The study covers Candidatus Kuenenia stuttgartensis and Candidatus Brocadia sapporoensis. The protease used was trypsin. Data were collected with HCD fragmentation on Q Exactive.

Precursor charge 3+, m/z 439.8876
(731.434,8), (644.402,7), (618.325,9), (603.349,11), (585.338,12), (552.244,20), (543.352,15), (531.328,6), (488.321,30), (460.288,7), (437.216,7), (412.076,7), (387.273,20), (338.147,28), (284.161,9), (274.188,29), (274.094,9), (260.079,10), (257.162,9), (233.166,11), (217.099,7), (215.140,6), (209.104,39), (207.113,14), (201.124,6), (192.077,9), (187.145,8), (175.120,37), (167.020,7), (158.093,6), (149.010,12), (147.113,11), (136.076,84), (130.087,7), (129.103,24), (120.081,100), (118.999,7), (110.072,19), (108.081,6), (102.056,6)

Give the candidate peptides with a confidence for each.
AHEVDYDTLVR, 99%

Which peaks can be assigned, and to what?
136.076 Y immonium; 209.104 b2; 175.120 y1; 488.321 y4; 274.188 y2; 338.147 b3; 552.244 b5; 387.273 y3; 110.072 H immonium; 585.338 y5-H2O; 603.349 y5; 257.162 y2-NH3; 187.145 int(TL-CO); 437.216 b4; 215.140 int(TL); 158.093 y1-NH3; 102.056 E immonium

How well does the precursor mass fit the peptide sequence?
By calculation the m/z is 439.8860, which means an error of +3.7 ppm.

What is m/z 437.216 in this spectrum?
m/z 437.216 is identified as b4, representing the first 4 residues (AHEV), charge 1+.